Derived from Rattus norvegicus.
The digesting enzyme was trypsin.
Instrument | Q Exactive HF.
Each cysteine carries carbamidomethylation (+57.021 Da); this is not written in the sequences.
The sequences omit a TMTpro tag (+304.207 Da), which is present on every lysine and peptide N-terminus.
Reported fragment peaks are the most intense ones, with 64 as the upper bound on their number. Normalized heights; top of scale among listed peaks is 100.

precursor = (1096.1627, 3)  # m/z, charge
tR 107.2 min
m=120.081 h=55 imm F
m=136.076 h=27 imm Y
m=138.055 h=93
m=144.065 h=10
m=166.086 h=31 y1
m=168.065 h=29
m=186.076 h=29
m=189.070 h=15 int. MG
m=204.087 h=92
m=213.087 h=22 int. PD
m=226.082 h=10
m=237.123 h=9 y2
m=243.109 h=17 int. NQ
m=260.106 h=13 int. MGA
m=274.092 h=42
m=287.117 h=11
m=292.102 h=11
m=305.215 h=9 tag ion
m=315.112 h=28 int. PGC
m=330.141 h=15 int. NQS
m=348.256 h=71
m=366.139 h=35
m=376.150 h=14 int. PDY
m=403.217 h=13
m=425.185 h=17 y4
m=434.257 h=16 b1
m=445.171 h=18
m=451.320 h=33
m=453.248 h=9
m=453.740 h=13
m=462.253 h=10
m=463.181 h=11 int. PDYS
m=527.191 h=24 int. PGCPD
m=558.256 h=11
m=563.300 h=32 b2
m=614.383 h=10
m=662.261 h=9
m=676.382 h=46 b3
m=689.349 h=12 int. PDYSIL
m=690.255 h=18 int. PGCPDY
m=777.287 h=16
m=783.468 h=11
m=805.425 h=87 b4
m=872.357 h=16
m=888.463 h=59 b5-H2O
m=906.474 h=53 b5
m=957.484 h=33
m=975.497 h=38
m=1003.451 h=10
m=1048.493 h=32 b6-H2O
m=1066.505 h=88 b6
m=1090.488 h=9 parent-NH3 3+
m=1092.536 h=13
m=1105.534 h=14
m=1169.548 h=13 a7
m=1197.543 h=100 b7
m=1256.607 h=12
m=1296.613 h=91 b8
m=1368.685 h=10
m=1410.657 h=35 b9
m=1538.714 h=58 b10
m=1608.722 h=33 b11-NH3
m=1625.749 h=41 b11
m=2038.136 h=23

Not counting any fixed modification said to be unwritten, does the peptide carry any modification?
Negative.

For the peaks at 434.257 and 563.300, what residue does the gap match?
The gap equals 129.043 and corresponds to glutamate (E), which has a residue mass of 129.043.

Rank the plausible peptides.
EELETCMVNQSPGCPDYSILSFMGAF, probability 0.99

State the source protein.
4-aminobutyrate aminotransferase, mitochondrial (Abat, P50554), residues 192 to 217.